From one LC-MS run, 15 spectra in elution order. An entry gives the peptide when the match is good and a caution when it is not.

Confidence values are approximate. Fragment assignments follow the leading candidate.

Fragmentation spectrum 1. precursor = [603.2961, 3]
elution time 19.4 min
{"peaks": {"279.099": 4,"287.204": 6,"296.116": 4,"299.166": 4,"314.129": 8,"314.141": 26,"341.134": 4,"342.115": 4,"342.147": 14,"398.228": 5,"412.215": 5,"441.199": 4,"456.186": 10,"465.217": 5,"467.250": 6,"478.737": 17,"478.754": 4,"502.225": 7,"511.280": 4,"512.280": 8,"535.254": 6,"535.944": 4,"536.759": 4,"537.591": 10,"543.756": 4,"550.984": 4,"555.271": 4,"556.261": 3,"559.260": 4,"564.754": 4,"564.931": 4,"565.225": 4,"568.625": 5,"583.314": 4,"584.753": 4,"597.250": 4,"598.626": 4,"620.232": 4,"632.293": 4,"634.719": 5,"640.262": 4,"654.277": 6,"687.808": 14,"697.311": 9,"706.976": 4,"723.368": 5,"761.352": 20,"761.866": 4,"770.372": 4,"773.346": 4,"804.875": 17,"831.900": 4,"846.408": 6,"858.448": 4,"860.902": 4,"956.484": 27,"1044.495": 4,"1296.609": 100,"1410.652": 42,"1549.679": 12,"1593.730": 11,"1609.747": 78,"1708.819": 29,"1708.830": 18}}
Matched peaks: 1296.609 (y(11)); 1609.747 (y(14)); 1410.652 (y(12)); 956.484 (y(8)); 314.141 (internal AQN); 761.352 (y(13)-NH3++); 1708.830 (y(15)); 478.737 (y(8)++); 697.311 (y(12)-NH3++); 512.280 (b(5)); 846.408 (y(15)-NH3++); 723.368 (b(7)); 773.346 (b(14)-NH3++); 583.314 (y(5))
Call: VVAQNPNEPEFHQ[+0.9840]AVK
Posterior probability: 40%

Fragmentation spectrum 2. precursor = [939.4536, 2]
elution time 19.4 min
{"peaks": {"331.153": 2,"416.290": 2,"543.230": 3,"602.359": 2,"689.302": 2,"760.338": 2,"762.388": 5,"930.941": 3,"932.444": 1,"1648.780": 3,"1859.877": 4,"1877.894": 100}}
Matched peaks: 1877.894 (p); 762.388 (y(6)); 930.941 (p-NH3++); 543.230 (b(5)-H2O); 1648.780 (y(14)); 689.302 (b(6)); 760.338 (b(7)); 416.290 (y(3)); 331.153 (b(3)); 602.359 (y(5))
Call: [+57.0215]-TATTEQAQEVC[+57.0215]ADIRK
Posterior probability: 40%

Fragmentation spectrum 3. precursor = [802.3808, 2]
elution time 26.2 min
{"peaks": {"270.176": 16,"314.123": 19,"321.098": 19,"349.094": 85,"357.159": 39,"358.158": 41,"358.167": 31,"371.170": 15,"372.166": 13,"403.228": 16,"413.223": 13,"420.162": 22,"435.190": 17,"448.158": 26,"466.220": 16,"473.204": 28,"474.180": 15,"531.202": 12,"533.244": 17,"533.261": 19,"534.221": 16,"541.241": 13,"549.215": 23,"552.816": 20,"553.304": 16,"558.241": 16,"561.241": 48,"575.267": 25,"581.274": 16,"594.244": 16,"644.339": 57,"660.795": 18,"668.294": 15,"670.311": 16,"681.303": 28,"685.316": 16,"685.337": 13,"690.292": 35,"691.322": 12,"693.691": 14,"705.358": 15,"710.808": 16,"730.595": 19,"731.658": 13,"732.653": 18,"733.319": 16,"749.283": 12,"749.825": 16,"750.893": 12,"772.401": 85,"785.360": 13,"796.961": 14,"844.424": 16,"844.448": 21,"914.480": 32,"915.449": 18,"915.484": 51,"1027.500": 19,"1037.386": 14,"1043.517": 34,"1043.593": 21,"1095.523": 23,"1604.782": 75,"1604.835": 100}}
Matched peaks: 349.094 (b(3)); 772.401 (y(7)); 644.339 (y(6)); 561.241 (b(5)); 690.292 (b(6)); 1043.517 (y(10)); 914.480 (y(9)); 448.158 (b(4)); 321.098 (a(3))
Call: MGC[+57.0215]VIQ[+0.9840]AAQGQNVAR
Posterior probability: 50%

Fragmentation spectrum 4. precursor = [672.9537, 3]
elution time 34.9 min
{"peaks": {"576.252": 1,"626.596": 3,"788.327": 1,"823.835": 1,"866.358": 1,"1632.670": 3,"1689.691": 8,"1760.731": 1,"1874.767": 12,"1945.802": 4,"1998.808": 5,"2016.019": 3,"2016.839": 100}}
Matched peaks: 2016.839 (p); 1874.767 (y(18)); 1689.691 (y(16)); 1945.802 (y(19)); 1632.670 (y(15)); 788.327 (y(14)++); 866.358 (y(7)); 1760.731 (y(17))
Call: AANAGGVATSALEMC[+57.0215]QNSAR + a potassium ion in place of a proton (+37.956 Da) (site open)
Posterior probability: 40%

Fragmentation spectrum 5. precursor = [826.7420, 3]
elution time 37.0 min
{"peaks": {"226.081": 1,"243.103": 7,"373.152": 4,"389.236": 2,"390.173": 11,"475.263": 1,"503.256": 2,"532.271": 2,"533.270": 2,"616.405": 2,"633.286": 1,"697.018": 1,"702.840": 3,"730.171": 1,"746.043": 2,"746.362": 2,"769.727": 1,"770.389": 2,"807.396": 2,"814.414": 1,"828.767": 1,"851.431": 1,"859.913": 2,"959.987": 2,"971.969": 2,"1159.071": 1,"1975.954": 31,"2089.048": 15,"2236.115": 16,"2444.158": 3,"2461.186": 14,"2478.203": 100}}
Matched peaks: 2478.203 (p); 1975.954 (y(18)); 2236.115 (y(20)); 2089.048 (y(19)); 390.173 (b(3)); 373.152 (b(3)-NH3); 702.840 (y(12)++); 503.256 (b(4)); 746.043 (y(20)+++); 859.913 (y(15)++); 959.987 (y(17)++); 616.405 (y(5)); 389.236 (y(3)); 532.271 (y(9)++); 226.081 (b(2)-NH3); 475.263 (a(4)); 697.018 (y(19)+++)
Call: [+57.0215]-NAFIGTVEGKPEDTAC[+57.0215]DKVIEK
Posterior probability: 35%

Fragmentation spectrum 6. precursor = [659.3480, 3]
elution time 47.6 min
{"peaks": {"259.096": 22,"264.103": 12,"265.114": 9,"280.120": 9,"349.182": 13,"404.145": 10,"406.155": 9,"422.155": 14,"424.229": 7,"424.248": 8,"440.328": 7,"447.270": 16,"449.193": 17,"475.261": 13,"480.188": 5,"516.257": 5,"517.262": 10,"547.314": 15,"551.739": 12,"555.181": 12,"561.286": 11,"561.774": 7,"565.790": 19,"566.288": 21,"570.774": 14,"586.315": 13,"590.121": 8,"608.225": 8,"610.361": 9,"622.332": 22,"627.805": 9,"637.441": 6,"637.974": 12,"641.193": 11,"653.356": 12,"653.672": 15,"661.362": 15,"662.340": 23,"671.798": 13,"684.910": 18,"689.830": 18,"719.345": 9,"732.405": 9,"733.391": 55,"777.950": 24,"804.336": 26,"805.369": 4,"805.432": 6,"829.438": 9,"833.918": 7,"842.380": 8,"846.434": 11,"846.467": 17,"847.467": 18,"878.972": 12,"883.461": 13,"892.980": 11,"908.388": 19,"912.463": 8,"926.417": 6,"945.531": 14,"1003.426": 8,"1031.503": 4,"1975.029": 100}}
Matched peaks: 804.336 (b(7)); 777.950 (y(15)++); 662.340 (y(6)); 622.332 (b(11)++); 566.288 (b(10)++ isotope); 565.790 (b(10)++); 684.910 (y(13)++); 847.467 (y(8) isotope); 846.467 (y(8)); 653.672 (p-NH3+++); 547.314 (y(5)); 945.531 (y(9)); 829.438 (y(8)-NH3); 608.225 (b(5)); 516.257 (b(9)++); 1031.503 (b(9))
Call: [+57.0215]-YSNGEPVKVVIADTTIGR
Posterior probability: 35%

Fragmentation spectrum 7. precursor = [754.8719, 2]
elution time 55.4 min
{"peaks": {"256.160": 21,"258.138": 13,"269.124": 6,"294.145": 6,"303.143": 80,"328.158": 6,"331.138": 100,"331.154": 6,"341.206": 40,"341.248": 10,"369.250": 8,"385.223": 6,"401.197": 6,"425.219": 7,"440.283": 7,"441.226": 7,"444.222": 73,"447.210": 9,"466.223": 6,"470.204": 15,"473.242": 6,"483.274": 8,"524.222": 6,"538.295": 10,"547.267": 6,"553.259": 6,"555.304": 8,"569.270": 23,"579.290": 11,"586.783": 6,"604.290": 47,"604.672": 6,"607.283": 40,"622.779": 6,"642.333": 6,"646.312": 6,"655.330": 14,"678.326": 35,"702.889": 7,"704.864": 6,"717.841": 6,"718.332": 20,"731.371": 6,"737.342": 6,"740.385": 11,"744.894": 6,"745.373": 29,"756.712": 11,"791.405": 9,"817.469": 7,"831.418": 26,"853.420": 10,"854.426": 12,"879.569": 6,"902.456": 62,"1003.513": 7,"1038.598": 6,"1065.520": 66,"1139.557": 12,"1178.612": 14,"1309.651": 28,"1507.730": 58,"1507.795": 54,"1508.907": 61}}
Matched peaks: 331.138 (b(2)); 303.143 (a(2)); 444.222 (b(3)); 1065.520 (y(10)); 902.456 (y(9)); 604.290 (y(6)); 607.283 (b(4)); 678.326 (b(5)); 831.418 (y(8)); 718.332 (y(7)); 1178.612 (y(11)); 579.290 (a(4)); 791.405 (b(6)); 547.267 (y(5)); 328.158 (internal NGGV)
Call: [+57.0215]-C[+57.0215]LLYAINGGVDEK
Posterior probability: 75%

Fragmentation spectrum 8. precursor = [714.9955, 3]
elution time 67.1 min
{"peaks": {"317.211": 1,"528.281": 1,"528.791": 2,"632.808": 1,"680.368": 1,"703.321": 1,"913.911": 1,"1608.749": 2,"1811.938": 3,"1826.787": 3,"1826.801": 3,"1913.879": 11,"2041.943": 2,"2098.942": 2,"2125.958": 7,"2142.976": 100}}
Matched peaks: 2142.976 (p); 1913.879 (y(19)); 1826.787 (b(18)); 1608.749 (y(16)); 2041.943 (y(20)); 528.281 (y(11)++); 913.911 (y(18)++)
Call: TQSAFSEEGLPVGAGLEDLGK, carrying a calcium ion in place of two protons (+37.947 Da) at an undetermined site
Posterior probability: 40%

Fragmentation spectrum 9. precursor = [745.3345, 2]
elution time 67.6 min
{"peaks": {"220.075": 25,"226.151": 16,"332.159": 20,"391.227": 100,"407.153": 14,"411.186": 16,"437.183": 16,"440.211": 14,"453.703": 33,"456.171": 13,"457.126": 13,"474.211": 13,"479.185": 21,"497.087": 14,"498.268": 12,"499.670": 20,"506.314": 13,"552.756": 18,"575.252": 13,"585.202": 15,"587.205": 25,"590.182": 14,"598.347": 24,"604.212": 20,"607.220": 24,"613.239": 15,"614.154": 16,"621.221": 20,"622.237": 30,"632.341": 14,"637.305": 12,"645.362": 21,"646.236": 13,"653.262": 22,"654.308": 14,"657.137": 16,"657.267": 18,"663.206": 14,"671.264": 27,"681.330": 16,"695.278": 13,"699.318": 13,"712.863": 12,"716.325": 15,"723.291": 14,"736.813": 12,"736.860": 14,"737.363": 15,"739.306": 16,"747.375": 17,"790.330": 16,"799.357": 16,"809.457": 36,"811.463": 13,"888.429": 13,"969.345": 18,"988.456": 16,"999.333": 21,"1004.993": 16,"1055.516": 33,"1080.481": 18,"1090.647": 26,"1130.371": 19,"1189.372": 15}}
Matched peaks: none
Call: unidentified

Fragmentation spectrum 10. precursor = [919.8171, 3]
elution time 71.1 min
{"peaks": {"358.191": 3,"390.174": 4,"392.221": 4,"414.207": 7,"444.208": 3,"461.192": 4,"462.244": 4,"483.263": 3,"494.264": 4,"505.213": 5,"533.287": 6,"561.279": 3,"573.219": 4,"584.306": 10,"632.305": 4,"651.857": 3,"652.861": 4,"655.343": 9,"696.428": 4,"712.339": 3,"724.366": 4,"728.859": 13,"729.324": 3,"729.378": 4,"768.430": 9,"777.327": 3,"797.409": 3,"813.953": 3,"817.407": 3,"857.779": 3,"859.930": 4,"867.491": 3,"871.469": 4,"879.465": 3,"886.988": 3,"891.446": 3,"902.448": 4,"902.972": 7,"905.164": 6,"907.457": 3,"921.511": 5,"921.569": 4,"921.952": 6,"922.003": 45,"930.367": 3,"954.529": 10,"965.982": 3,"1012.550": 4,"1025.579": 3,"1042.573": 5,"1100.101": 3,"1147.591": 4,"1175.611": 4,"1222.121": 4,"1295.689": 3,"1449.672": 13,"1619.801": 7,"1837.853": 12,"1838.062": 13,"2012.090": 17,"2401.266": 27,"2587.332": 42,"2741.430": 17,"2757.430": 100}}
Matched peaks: 2757.430 (p); 2587.332 (y(24)); 2401.266 (y(23)); 728.859 (b(14)++); 954.529 (y(9)); 584.306 (y(5)); 768.430 (y(7)); 655.343 (y(6)); 1619.801 (b(15)); 414.207 (b(4)); 505.213 (internal WGFN); 902.448 (b(17)++); 1025.579 (y(10)); 867.491 (y(8)); 561.279 (b(5)); 483.263 (y(4))
Call: AVWGFNGTER[+14.0157]PGAVYLASVLATHAQK
Posterior probability: 40%
Next best: AVWGFNGTE[+14.0157]RPGAVYLASVLATHAQK (confidence 35%)

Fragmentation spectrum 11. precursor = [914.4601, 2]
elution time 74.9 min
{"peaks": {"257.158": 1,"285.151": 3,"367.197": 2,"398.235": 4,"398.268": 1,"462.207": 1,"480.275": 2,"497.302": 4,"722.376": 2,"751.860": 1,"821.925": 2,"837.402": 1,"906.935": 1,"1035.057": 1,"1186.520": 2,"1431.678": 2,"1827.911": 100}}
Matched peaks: 1827.911 (p); 398.235 (b(4)); 497.302 (b(5)); 285.151 (b(3)); 821.925 (y(15)++); 480.275 (y(4)); 367.197 (y(3)); 722.376 (y(7)); 837.402 (y(8)); 257.158 (a(3))
Call: ANVLVFPDLDAGNIGYK with a sodium ion in place of a proton (+21.982 Da) (unlocalised)
Posterior probability: 90%

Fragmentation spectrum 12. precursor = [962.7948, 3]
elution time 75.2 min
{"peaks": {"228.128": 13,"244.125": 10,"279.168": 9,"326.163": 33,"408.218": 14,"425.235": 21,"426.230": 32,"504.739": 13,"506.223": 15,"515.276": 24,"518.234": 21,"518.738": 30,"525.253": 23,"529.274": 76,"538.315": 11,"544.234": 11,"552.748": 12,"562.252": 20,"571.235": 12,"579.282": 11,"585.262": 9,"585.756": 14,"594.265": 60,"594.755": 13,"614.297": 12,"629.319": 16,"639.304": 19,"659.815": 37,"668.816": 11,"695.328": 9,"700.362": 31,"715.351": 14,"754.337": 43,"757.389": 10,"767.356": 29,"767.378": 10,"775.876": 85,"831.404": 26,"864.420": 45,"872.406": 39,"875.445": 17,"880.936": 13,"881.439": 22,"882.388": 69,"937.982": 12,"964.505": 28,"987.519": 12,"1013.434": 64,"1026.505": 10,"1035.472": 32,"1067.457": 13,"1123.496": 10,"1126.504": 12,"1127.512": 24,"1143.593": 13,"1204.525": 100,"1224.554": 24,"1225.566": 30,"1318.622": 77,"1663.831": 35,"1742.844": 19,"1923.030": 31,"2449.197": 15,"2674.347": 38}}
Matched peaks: 775.876 (y(13)++); 1318.622 (b(13)-H2O); 882.388 (y(7)); 1013.434 (y(8)); 754.337 (y(6)); 872.406 (b(9)); 1663.831 (y(14)); 426.230 (b(4)-H2O); 1035.472 (b(10)); 700.362 (b(7)); 1225.566 (y(10)); 767.356 (y(13)-NH3++); 515.276 (b(5)); 425.235 (internal PDIV); 1742.844 (b(17)-H2O); 639.304 (y(5)); 629.319 (b(6)); 2449.197 (b(23)); 1126.504 (y(9)); 757.389 (b(8))
Call: [+57.0215]-LTTAANAGDYSTLPDIVLMQDNSYQK
Posterior probability: 45%

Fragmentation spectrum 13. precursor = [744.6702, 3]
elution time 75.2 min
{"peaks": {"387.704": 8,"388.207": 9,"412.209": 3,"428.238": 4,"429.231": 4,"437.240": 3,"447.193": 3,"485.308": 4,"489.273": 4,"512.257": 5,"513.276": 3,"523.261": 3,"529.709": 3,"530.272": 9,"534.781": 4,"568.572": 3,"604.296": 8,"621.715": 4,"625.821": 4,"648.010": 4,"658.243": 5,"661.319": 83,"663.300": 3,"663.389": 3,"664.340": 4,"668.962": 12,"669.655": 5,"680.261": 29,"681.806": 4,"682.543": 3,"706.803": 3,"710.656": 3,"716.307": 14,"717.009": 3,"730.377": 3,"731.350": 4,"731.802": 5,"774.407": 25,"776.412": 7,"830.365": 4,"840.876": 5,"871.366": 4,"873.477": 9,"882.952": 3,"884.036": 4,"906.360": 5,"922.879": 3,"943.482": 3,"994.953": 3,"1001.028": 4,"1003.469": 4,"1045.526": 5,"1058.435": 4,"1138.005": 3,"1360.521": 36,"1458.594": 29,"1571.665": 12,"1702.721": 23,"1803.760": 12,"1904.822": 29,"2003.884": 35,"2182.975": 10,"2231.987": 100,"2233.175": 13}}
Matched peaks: 2231.987 (p); 661.319 (y(6)); 2003.884 (y(18)); 1904.822 (y(17)); 1458.594 (b(13)); 774.407 (y(7)); 1702.721 (y(15)); 1803.760 (y(16)); 1571.665 (b(14)); 873.477 (y(8)); 530.272 (b(5)); 387.704 (y(7)++); 604.296 (y(5)); 512.257 (b(5)-H2O); 1045.526 (y(10)); 428.238 (y(8)-H2O++); 1058.435 (y(19)-NH3++); 429.231 (b(4)); 489.273 (y(4)); 437.240 (y(8)++); 523.261 (y(10)++)
Call: VEVTTPEDYMGDVIGDINSR, carrying a sodium ion in place of a proton (+21.982 Da) at an undetermined site
Posterior probability: 90%

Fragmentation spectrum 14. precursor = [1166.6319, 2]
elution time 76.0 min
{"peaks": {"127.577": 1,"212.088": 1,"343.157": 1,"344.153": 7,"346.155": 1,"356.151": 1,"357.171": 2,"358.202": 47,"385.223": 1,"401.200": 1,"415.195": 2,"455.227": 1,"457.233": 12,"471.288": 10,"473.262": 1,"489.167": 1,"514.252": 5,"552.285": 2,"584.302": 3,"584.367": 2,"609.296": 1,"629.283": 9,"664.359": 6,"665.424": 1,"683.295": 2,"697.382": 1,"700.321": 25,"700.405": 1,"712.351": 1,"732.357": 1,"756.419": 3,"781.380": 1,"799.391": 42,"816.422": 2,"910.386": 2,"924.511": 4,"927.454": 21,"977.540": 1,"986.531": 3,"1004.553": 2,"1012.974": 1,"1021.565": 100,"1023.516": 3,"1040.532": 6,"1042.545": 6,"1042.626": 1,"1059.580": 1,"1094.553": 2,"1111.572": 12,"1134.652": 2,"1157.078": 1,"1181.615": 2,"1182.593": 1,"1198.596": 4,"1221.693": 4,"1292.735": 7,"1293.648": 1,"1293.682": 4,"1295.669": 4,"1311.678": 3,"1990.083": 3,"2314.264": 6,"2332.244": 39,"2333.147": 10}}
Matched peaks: 1021.565 (y(10)); 358.202 (y(3)); 799.391 (b(8)); 2332.244 (p); 700.321 (b(7)); 927.454 (b(9)); 457.233 (b(4)); 1111.572 (b(11)); 471.288 (y(4)); 629.283 (b(6)); 1292.735 (y(13)); 344.153 (b(3)); 1040.532 (b(10)); 514.252 (b(5)); 1293.682 (b(13)-H2O); 924.511 (y(9)); 1221.693 (y(12)); 1198.596 (b(12)); 986.531 (y(20)-NH3++); 756.419 (y(7)); 1023.516 (b(10)-NH3); 1311.678 (b(13)); 1134.652 (y(11)); 584.367 (y(5)); 683.295 (b(7)-NH3); 1004.553 (y(10)-NH3); 1094.553 (b(11)-NH3); 343.157 (internal GDAV); 781.380 (b(8)-H2O)
Call: [+57.0215]-SAQLGDAVQLASLPPAGDILPNK
Posterior probability: 75%

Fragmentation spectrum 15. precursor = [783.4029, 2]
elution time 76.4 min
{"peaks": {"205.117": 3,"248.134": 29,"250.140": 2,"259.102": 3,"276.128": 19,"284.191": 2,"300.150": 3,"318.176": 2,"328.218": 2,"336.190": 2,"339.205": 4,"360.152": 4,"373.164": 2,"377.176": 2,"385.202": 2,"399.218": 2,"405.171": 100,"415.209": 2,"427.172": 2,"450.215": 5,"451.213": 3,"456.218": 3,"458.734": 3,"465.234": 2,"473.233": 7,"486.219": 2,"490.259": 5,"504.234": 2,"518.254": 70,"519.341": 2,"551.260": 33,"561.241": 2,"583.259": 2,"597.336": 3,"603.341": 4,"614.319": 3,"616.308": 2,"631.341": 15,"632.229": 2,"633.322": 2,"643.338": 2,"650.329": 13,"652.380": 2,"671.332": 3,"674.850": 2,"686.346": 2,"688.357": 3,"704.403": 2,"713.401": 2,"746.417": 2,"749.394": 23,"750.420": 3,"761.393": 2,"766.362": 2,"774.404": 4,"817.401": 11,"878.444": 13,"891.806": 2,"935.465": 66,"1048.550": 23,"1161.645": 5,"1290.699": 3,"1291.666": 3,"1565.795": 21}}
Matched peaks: 405.171 (b(3)); 518.254 (b(4)); 935.465 (y(9)); 551.260 (y(5)); 248.134 (a(2)); 1048.550 (y(10)); 749.394 (y(7)); 1565.795 (p); 276.128 (b(2)); 631.341 (b(5)); 650.329 (y(6)); 878.444 (y(8)); 817.401 (b(7)); 490.259 (a(4)); 1161.645 (y(11)); 450.215 (y(4)); 603.341 (a(5)); 774.404 (p-H2O++); 688.357 (b(6)); 300.150 (internal LGE); 399.218 (internal LGEV); 377.176 (a(3)); 385.202 (internal GEVV)
Call: [+57.0215]-FAELLGEVVTDSTK
Posterior probability: 75%

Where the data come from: Enzymatic digestion was performed using trypsin.